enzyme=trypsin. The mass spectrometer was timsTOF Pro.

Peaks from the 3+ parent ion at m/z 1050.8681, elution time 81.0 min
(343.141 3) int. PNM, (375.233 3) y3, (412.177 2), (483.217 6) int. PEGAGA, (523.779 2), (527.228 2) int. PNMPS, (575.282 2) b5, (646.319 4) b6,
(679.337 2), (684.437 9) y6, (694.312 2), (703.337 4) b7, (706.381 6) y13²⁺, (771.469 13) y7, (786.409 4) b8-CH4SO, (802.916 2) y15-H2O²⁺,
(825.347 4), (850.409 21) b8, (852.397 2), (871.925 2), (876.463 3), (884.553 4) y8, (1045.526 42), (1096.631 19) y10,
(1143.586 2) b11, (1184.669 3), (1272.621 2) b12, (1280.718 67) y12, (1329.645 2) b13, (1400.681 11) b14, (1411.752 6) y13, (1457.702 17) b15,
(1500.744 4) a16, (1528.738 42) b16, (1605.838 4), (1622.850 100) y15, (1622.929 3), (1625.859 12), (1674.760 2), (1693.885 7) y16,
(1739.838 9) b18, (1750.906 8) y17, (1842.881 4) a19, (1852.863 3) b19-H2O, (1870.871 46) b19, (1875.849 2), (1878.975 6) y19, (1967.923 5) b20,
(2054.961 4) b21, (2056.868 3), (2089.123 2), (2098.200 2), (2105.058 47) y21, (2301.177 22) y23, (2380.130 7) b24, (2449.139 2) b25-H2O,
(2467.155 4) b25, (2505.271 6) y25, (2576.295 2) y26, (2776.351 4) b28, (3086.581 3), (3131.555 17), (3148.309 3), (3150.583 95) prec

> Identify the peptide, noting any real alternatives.
KEVM(ox)AAGFPVPEGAGAPNMPSPDISPLVTVR (firm)

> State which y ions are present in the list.
y3, y6, y7, y8, y10, y12, y13, y15, y16, y17, y19, y21, y23, y25 and y26.